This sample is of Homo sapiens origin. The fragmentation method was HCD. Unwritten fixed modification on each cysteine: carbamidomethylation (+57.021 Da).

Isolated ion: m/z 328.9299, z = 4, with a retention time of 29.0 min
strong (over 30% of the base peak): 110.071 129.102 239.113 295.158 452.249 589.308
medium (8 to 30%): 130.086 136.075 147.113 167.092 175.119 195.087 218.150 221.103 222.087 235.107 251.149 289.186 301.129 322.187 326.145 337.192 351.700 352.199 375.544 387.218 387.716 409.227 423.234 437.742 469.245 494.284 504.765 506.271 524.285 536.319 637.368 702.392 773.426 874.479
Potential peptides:
  STHLTALHYAAK: confident
Molecular formula: C59H93N17O17; Calculated mass: 1311.6935 Da; Precursor mass error: -2.3 ppm; Explained intensity: 82%; From protein: Ankyrin repeat domain-containing protein 16 (ANKRD16, Q6P6B7); Order taken from the database: none
Explained peaks:
147.11  y1 +K
218.15  y2 +A
289.19  y3 +A
452.25  y4 +Y
589.31  y5 +H
295.16  y5 2+
702.39  y6 +L
351.70  y6 2+
773.43  y7 +A
387.22  y7 2+
874.48  y8 +T
437.74  y8 2+
494.28  y9 2+ +L
375.54  y10 3+ +H
409.23  y11 3+ +T
326.15  b3 +STH
129.10  y1-H2O
130.09  y1-NH3
221.10  internal TH-H2O
235.11  internal YA
239.11  internal TH
251.15  internal HL
301.13  internal HY
322.19  internal ALH
352.20  internal THL
423.23  internal HLTA
110.07  Imm-H
136.08  Imm-Y